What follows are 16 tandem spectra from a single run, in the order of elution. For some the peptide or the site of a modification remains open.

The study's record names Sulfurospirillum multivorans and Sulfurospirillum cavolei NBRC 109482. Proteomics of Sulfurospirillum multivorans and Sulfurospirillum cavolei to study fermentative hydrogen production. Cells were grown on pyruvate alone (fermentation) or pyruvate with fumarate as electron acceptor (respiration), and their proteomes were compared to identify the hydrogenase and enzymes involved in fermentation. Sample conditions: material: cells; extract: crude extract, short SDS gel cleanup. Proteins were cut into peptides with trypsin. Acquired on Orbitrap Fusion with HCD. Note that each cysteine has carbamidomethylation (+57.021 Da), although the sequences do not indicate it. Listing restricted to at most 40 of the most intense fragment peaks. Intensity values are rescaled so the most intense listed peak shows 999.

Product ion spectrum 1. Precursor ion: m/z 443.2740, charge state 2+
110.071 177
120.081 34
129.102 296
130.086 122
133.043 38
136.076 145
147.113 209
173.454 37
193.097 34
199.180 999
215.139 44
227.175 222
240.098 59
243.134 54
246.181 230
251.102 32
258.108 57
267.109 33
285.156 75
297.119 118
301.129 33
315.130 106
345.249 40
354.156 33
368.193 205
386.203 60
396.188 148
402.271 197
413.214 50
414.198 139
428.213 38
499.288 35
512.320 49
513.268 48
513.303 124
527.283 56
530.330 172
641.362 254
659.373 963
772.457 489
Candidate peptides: {"LLEQGVVK": 0.99}
Calculated monoisotopic mass: 884.5331 Da
Error: +0.4 ppm
From protein: Isoleucine--tRNA ligase (ileS, A0AA86E1M9)
Location: 276-283
Measured neutral mass: 884.533 Da
Stretches of unproven order: none
Fragment matches: 129.102 y1-H2O, 130.086 y1-NH3, 147.113 y1, 199.180 a2, 215.139 internal-LE-CO, 227.175 b2, 240.098 internal-EQ-H2O, 243.134 internal-LE, 246.181 y2, 258.108 internal-EQ, 285.156 internal-QGV, 297.119 internal-EQG-H2O, 315.130 internal-EQG, 345.249 y3, 402.271 y4, 414.198 internal-EQGV, 428.213 internal-LEQG, 513.303 y5-NH3, 530.330 y5, 641.362 y6-H2O, 659.373 y6, 772.457 y7

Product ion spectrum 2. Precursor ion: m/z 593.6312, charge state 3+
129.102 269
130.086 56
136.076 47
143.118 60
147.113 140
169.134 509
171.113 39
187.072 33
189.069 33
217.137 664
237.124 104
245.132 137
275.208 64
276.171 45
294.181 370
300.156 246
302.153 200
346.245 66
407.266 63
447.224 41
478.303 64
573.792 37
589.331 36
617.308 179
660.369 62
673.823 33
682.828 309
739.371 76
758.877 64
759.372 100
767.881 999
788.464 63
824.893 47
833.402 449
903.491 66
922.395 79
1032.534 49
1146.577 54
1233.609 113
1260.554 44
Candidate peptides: {"IMGLMSNEDKANEAKK": 0.99}
Calculated monoisotopic mass: 1777.8703 Da
Error: +0.9 ppm
From protein: Chaperone protein DnaK (dnaK, A0AA86AMD5)
Location: 72-87
Measured neutral mass: 1777.872 Da
Stretches of unproven order: N12-E13
Fragment matches: 129.102 y1-H2O, 130.086 y1-NH3, 143.118 internal-GL-CO, 147.113 y1, 171.113 internal-GL, 189.069 internal-MG, 217.137 a2, 245.132 b2, 275.208 y2, 302.153 b3, 346.245 y3, 573.792 y10^2+, 589.331 y5, 617.308 y11^2+, 660.369 y6, 673.823 y12-H2O^2+, 682.828 y12^2+, 739.371 y13^2+, 758.877 y14-H2O^2+, 759.372 y14-NH3^2+, 767.881 y14^2+, 788.464 y7, 824.893 y15-NH3^2+, 833.402 y15^2+, 903.491 y8, 1032.534 y9, 1146.577 y10, 1233.609 y11

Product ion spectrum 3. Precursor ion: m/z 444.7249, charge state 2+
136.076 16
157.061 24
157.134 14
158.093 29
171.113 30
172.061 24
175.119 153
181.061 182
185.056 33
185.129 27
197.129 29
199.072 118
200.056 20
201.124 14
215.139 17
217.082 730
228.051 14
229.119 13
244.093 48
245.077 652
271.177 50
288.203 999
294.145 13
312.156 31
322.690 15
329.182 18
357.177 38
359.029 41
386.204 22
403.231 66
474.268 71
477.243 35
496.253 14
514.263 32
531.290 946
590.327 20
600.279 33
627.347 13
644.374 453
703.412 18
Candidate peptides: {"DEIGADLR": 0.99}
Calculated monoisotopic mass: 887.4349 Da
Error: +0.4 ppm
From protein: Ferredoxin (SMUL_0303, A0AA86AJ01)
Location: 79-86
Measured neutral mass: 887.435 Da
Stretches of unproven order: D1-E2
Fragment matches: 158.093 y1-NH3, 171.113 internal-IG, 175.119 y1, 201.124 internal-DL-CO, 217.082 a2, 229.119 internal-DL, 244.093 internal-GAD, 245.077 b2, 271.177 y2-NH3, 288.203 y2, 322.690 y6^2+, 357.177 internal-IGAD, 386.204 y3-NH3, 403.231 y3, 474.268 y4, 514.263 y5-NH3, 531.290 y5, 627.347 y6-NH3, 644.374 y6

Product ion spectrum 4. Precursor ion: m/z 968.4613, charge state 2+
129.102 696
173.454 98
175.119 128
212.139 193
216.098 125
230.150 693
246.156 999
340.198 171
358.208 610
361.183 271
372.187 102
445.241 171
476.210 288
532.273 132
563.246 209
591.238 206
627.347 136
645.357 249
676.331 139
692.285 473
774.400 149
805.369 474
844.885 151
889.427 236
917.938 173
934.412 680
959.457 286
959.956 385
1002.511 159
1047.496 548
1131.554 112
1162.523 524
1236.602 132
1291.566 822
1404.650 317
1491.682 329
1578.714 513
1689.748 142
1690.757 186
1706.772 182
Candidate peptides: {"TKQSSIEDIELTDDDAR": 0.99}
Calculated monoisotopic mass: 1934.9069 Da
Error: +0.6 ppm
From protein: Xanthine dehydrogenase accessory protein (SMUL_2094, A0AA86AMZ2)
Location: 69-85
Measured neutral mass: 1934.908 Da
Stretches of unproven order: none
Fragment matches: 175.119 y1, 212.139 b2-H2O, 216.098 internal-QS, 230.150 b2, 246.156 y2, 340.198 b3-H2O, 358.208 b3, 361.183 y3, 445.241 b4, 476.210 y4, 532.273 b5, 591.238 y5, 627.347 b6-H2O, 645.357 b6, 692.285 y6, 774.400 b7, 805.369 y7, 844.885 y15-H2O^2+, 889.427 b8, 917.938 y16^2+, 934.412 y8, 959.457 p-H2O^2+, 959.956 p-NH3^2+, 1002.511 b9, 1047.496 y9, 1131.554 b10, 1162.523 y10, 1291.566 y11, 1404.650 y12, 1491.682 y13, 1578.714 y14, 1689.748 y15-NH3, 1690.757 b15, 1706.772 y15

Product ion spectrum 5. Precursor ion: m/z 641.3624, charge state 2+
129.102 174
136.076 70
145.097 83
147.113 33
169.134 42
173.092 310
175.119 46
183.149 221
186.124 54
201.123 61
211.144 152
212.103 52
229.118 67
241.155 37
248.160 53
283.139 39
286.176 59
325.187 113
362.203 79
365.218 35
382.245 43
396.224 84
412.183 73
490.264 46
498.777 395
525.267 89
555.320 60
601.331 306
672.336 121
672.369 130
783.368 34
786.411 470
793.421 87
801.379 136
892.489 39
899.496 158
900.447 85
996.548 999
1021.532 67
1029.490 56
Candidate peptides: {"TAIPLNAPLSER": 0.99}
Calculated monoisotopic mass: 1280.7089 Da
Error: +1.1 ppm
From protein: Metal-dependent hydrolase domain-containing protein (SMUL_0732, A0AA86AK42)
Location: 228-239
Measured neutral mass: 1280.710 Da
Stretches of unproven order: T1-A2, P8-E11
Fragment matches: 145.097 a2, 173.092 b2, 175.119 y1, 183.149 internal-IP-CO, 201.123 internal-LS, 211.144 internal-IP, 283.139 internal-NAP, 286.176 b3, 325.187 internal-PLN, 365.218 b4-H2O, 396.224 internal-PLNA, 490.264 y9-NH3^2+, 498.777 y9^2+, 555.320 y10^2+, 601.331 y5, 672.369 y6, 786.411 y7, 899.496 y8, 996.548 y9
Another precursor seems to contribute: GKPVPNAEVEVEFYNTK (3+), giving 147.113 y1, 186.124 b2, 248.160 y2, 362.203 y3, 382.245 b4, 525.267 y4, 672.336 y5, 793.421 b8, 801.379 y6, 892.489 b9, 900.447 y7, 1021.532 b10, 1029.490 y8

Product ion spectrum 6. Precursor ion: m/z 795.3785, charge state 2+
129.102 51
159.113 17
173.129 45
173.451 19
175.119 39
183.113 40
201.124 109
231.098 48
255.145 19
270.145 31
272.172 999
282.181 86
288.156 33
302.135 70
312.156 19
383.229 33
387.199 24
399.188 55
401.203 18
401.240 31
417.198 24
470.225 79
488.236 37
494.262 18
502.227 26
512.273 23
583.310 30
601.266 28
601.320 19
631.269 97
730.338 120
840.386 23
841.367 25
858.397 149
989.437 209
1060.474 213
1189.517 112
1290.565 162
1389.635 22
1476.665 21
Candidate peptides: {"ISVTEAMQVEDDPR": 0.99}
Calculated monoisotopic mass: 1588.7403 Da
Error: +1.4 ppm
From protein: Hydrogenase-4 component I, small subunit (hyfI, A0AA86AN04)
Location: 226-239
Measured neutral mass: 1588.742 Da
Stretches of unproven order: none
Fragment matches: 173.129 a2, 175.119 y1, 183.113 b2-H2O, 201.124 b2, 231.098 internal-TE, 255.145 y2-NH3, 270.145 internal-SVT-H2O, 272.172 y2, 282.181 b3-H2O, 288.156 internal-SVT, 302.135 internal-TEA, 383.229 b4-H2O, 387.199 y3, 401.203 internal-VTEA, 401.240 b4, 417.198 internal-SVTE, 502.227 y4, 512.273 b5-H2O, 583.310 b6-H2O, 601.320 b6, 631.269 y5, 730.338 y6, 840.386 y7-H2O, 841.367 y7-NH3, 858.397 y7, 989.437 y8, 1060.474 y9, 1189.517 y10, 1290.565 y11, 1389.635 y12, 1476.665 y13

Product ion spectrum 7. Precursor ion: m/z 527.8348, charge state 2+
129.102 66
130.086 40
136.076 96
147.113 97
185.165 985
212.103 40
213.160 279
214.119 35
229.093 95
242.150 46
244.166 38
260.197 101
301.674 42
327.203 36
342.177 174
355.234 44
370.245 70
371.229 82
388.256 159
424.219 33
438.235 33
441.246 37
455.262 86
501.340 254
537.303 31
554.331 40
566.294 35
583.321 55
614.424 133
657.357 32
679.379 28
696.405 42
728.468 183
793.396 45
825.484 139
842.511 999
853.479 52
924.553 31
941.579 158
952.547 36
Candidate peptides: {"LVNNLLQLK": 0.99}
Calculated monoisotopic mass: 1053.6546 Da
Error: +0.4 ppm
From protein: Outer membrane lipoprotein (SMUL_0561, A0AA86AJR8)
Location: 97-105
Measured neutral mass: 1053.655 Da
Stretches of unproven order: none
Fragment matches: 129.102 y1-H2O, 130.086 y1-NH3, 147.113 y1, 185.165 a2, 213.160 b2, 214.119 internal-VN, 229.093 internal-NN, 242.150 internal-LQ, 260.197 y2, 327.203 b3, 342.177 internal-NNL, 355.234 internal-LLQ, 370.245 y3-H2O, 371.229 y3-NH3, 388.256 y3, 424.219 b4-NH3, 441.246 b4, 455.262 internal-NNLL, 501.340 y4, 537.303 b5-NH3, 554.331 b5, 614.424 y5, 728.468 y6, 825.484 y7-NH3, 842.511 y7, 924.553 y8-NH3, 941.579 y8

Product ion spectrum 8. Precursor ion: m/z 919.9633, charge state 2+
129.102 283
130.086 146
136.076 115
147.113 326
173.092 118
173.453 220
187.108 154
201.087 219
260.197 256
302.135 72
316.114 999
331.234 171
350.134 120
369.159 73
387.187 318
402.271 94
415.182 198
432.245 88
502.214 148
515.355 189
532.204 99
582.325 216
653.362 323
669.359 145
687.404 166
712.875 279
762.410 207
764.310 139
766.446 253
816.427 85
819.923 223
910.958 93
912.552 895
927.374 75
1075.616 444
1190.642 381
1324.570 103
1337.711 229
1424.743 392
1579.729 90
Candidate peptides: {"AEDVSFDYPKGDLAALK": 0.99}
Calculated monoisotopic mass: 1837.9098 Da
Error: +1.2 ppm
From protein: DUF5644 domain-containing protein (SMUL_1336, A0AA86E2A7)
Location: 44-60
Measured neutral mass: 1837.912 Da
Stretches of unproven order: A1-E2, P9-K10, G11-D12
Fragment matches: 129.102 y1-H2O, 130.086 y1-NH3, 136.076 Y immonium, 147.113 y1, 173.092 a2, 187.108 internal-VS, 201.087 b2, 260.197 y2, 302.135 internal-DVS, 316.114 b3, 331.234 y3, 350.134 internal-SFD, 387.187 a4, 402.271 y4, 415.182 b4, 502.214 b5, 515.355 y5, 582.325 internal-PKGDLA, 669.359 y12^2+, 687.404 y7, 712.875 y13^2+, 762.410 y14^2+, 764.310 b7, 819.923 y15^2+, 910.958 p-H2O^2+, 912.552 y9, 927.374 b8, 1075.616 y10, 1190.642 y11, 1324.570 b12, 1337.711 y12, 1424.743 y13, 1579.729 b15

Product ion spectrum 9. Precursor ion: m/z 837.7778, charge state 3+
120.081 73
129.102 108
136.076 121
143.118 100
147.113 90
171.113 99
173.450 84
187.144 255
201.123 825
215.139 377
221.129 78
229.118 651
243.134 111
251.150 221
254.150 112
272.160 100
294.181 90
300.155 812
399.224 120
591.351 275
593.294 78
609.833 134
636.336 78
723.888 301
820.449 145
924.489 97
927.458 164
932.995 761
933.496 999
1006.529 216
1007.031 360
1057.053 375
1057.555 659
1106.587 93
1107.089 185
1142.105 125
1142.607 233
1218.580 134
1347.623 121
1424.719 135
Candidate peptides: {"DIAVTFPETYGNKDLAGKPTVFK": 0.90}
Calculated monoisotopic mass: 2510.3057 Da
Error: +2.3 ppm
From protein: Trigger factor (tig, A0AA86APX4)
Location: 217-239
Measured neutral mass: 2510.312 Da
Stretches of unproven order: D1-I2, P7-K18, P19-V21
Fragment matches: 120.081 F immonium, 129.102 y1-H2O, 136.076 Y immonium, 143.118 internal-AV-CO, 147.113 y1, 171.113 internal-AV, 201.123 a2, 229.118 b2, 272.160 a3, 294.181 y2, 300.155 b3, 399.224 b4, 591.351 y5, 924.489 y17-NH3^2+, 932.995 y17^2+, 933.496 y17^2+ M+1, 1006.529 y18^2+, 1007.031 y18^2+ M+1, 1057.053 y19^2+, 1057.555 y19^2+ M+1, 1106.587 y20^2+, 1107.089 y20^2+ M+1, 1142.105 y21^2+, 1142.607 y21^2+ M+1

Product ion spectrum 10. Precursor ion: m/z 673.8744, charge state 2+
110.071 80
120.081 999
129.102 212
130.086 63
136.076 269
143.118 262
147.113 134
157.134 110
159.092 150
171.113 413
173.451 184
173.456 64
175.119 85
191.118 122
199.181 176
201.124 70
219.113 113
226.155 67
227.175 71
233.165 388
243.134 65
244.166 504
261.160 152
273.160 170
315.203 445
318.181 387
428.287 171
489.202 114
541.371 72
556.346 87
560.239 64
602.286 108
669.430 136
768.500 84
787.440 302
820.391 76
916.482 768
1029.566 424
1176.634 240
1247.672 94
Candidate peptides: {"VAFLEDMIIAPK": 0.99}
Calculated monoisotopic mass: 1345.7316 Da
Error: +2.0 ppm
From protein: N-acetyltransferase (SMUL_0670, A0AA86AK51)
Location: 79-90
Measured neutral mass: 1345.734 Da
Stretches of unproven order: D6-M7
Fragment matches: 120.081 F immonium, 129.102 y1-H2O, 130.086 y1-NH3, 143.118 a2, 147.113 y1, 171.113 b2, 191.118 internal-AF-CO, 199.181 internal-II-CO, 219.113 internal-AF, 226.155 y2-H2O, 227.175 internal-II, 233.165 internal-FL-CO, 243.134 internal-LE, 244.166 y2, 261.160 internal-FL, 315.203 y3, 318.181 b3, 428.287 y4, 489.202 internal-LEDM, 541.371 y5, 787.440 y7, 916.482 y8, 1029.566 y9, 1176.634 y10, 1247.672 y11

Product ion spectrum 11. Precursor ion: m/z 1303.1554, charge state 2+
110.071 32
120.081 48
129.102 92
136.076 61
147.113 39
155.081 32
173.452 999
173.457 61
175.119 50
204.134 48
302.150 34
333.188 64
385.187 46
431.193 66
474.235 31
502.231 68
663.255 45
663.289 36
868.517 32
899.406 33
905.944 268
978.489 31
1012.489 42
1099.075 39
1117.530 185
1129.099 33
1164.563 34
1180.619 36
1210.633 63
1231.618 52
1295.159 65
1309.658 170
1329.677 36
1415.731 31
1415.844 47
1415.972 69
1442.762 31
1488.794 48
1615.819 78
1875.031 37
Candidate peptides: {"ADYKGELTLGDIVIPCAVLEDGTR": 0.60}
Measured neutral mass: 2604.296 Da
Fragment matches: 136.076 Y immonium, 175.119 y1, 333.188 y3, 431.193 y4-NH3, 1117.530 y10, 1329.677 y12, 1442.762 y13, 1488.794 b14

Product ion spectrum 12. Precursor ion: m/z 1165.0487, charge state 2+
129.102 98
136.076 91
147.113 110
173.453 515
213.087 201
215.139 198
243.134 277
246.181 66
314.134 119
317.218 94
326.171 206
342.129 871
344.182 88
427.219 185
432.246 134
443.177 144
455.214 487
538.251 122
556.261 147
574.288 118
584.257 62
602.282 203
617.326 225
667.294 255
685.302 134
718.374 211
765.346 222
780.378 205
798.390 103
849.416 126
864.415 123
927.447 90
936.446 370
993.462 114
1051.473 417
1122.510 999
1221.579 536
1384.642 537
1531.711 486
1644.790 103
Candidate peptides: {"ELTPDEIFYVADSMTGQDAVK": 0.99}
Calculated monoisotopic mass: 2328.0831 Da
Error: -0.1 ppm
From protein: signal-recognition-particle GTPase (ffh, A0AA86ANA8)
Location: 204-224
Measured neutral mass: 2328.083 Da
Stretches of unproven order: E1-L2, P4-D5, G16-Q17
Fragment matches: 129.102 y1-H2O, 136.076 Y immonium, 147.113 y1, 213.087 internal-PD, 215.139 a2, 243.134 b2, 246.181 y2, 314.134 internal-TPD, 317.218 y3, 326.171 b3-H2O, 342.129 internal-PDE, 344.182 b3, 427.219 internal-LTPD, 432.246 y4, 443.177 internal-TPDE, 455.214 internal-PDEI, 538.251 b5-H2O, 556.261 b5, 602.282 y12-H2O^2+, 617.326 y6, 667.294 b6-H2O, 685.302 b6, 718.374 y7, 765.346 internal-PDEIFY, 780.378 b7-H2O, 798.390 b7, 849.416 y8, 927.447 b8-H2O, 936.446 y9, 993.462 y18^2+, 1051.473 y10, 1122.510 y11, 1221.579 y12, 1384.642 y13, 1531.711 y14, 1644.790 y15

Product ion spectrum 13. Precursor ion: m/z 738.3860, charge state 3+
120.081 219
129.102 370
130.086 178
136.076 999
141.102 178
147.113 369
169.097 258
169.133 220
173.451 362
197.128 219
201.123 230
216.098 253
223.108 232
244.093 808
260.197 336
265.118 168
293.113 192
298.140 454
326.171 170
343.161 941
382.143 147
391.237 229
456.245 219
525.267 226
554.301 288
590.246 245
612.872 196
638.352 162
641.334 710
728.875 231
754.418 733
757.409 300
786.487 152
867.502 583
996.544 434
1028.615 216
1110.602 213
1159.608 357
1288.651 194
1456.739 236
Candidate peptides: {"NEVLSLTPAEYEILSYMIK": 0.99}
Calculated monoisotopic mass: 2212.1337 Da
Error: +1.1 ppm
From protein: Two-component system response regulator (SMUL_0743, A0AA86E1Q8)
Location: 146-164
Measured neutral mass: 2212.136 Da
Stretches of unproven order: N1-E2, S5-T7, P8-A9
Fragment matches: 129.102 y1-H2O, 130.086 y1-NH3, 136.076 Y immonium, 141.102 internal-PA-CO, 147.113 y1, 169.097 internal-PA, 201.123 internal-LS, 216.098 a2, 244.093 b2, 260.197 y2, 265.118 internal-EY-CO, 293.113 internal-EY, 298.140 internal-PAE, 343.161 b3, 382.143 internal-SYM, 391.237 y3, 456.245 b4, 525.267 b5-H2O, 554.301 y4, 590.246 internal-PAEYE, 638.352 b6-H2O, 641.334 y5, 728.875 y12^2+, 754.418 y6, 757.409 b7, 867.502 y7, 996.544 y8, 1159.608 y9, 1288.651 y10, 1456.739 y12

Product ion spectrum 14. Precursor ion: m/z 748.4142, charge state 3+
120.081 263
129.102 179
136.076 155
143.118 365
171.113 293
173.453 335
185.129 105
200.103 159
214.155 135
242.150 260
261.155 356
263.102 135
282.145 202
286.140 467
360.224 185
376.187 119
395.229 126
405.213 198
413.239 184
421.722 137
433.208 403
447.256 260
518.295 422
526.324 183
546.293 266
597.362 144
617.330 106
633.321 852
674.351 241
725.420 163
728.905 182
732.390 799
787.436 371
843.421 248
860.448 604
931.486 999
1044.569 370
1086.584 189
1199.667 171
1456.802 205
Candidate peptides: {"GIDFIQIPTTLLAQVDASVGGK": 0.99}
Calculated monoisotopic mass: 2242.2209 Da
Error: -0.1 ppm
Measured neutral mass: 2242.221 Da
Stretches of unproven order: G1-I2, P8-T10, G20-K22
Fragment matches: 120.081 F immonium, 129.102 y1-H2O, 143.118 a2, 171.113 b2, 185.129 internal-LA, 200.103 internal-AQ, 214.155 internal-IQ-CO, 242.150 internal-IQ, 261.155 y3, 263.102 internal-DF, 286.140 b3, 360.224 y4, 376.187 internal-IDF, 405.213 a4, 413.239 internal-IPTT, 421.722 y9-H2O^2+, 433.208 b4, 447.256 y5, 518.295 y6, 526.324 internal-PTTLL, 546.293 b5, 597.362 internal-PTTLLA, 633.321 y7, 674.351 b6, 728.905 y15^2+, 732.390 y8, 787.436 b7, 843.421 y9-NH3, 860.448 y9, 931.486 y10, 1044.569 y11, 1086.584 b10, 1199.667 b11, 1456.802 y15

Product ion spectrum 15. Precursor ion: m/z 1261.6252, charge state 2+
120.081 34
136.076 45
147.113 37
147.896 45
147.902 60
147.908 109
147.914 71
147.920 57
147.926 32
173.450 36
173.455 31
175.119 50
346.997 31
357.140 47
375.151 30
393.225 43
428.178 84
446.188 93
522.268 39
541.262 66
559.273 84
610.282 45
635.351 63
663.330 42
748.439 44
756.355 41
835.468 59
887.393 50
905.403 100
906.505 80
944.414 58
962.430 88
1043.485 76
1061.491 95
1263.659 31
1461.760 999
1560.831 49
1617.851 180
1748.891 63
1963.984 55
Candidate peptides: {"TGSEALSQMGVPTDEIASLLEAFR": 0.99}
Calculated monoisotopic mass: 2521.2370 Da
Error: -0.5 ppm
From protein: Glutathione-regulated potassium-efflux system protein KefC (SMUL_1182, A0AA86DZ61)
Location: 528-551
Measured neutral mass: 2521.236 Da
Stretches of unproven order: T1-E4, S7-Q8, P12-T13, D14-I16, A22-F23
Fragment matches: 120.081 F immonium, 175.119 y1, 357.140 b4-H2O, 375.151 b4, 393.225 y3, 428.178 b5-H2O, 446.188 b5, 522.268 y4, 541.262 b6-H2O, 559.273 b6, 635.351 y5, 748.439 y6, 756.355 b8-H2O, 835.468 y7, 887.393 b9-H2O, 905.403 b9, 906.505 y8, 944.414 b10-H2O, 962.430 b10, 1043.485 b11-H2O, 1061.491 b11, 1263.659 y11, 1461.760 y13, 1560.831 y14, 1617.851 y15, 1748.891 y16, 1963.984 y18

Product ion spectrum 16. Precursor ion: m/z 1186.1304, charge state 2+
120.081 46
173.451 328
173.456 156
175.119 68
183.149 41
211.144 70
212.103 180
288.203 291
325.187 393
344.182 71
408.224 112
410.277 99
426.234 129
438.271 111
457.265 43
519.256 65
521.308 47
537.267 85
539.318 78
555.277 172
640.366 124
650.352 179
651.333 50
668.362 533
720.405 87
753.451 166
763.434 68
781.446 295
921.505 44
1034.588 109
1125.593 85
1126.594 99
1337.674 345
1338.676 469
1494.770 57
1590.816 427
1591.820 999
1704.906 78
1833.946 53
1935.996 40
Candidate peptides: {"IPNLTELPGVPDYIEGIFDLR": 0.99}
Calculated monoisotopic mass: 2370.2471 Da
Error: -0.4 ppm
From protein: Chemotaxis protein CheV (cheV, A0AA86E1B3)
Location: 47-67
Measured neutral mass: 2370.246 Da
Stretches of unproven order: I1-P2, P8-V10, P11-D12, Y13-E15, G16-D19
Fragment matches: 120.081 F immonium, 175.119 y1, 183.149 a2, 211.144 b2, 212.103 internal-PN, 288.203 y2, 325.187 b3, 344.182 internal-LTE, 410.277 a4, 426.234 internal-PNLT, 438.271 b4, 457.265 internal-LTEL, 521.308 b5-H2O, 539.318 b5, 555.277 internal-PNLTE, 640.366 a6, 650.352 b6-H2O, 651.333 b6-NH3, 668.362 b6, 720.405 y6, 753.451 a7, 763.434 b7-H2O, 781.446 b7, 1034.588 b10, 1125.593 y9, 1126.594 y9 M+1, 1337.674 y11, 1338.676 y11 M+1, 1590.816 y14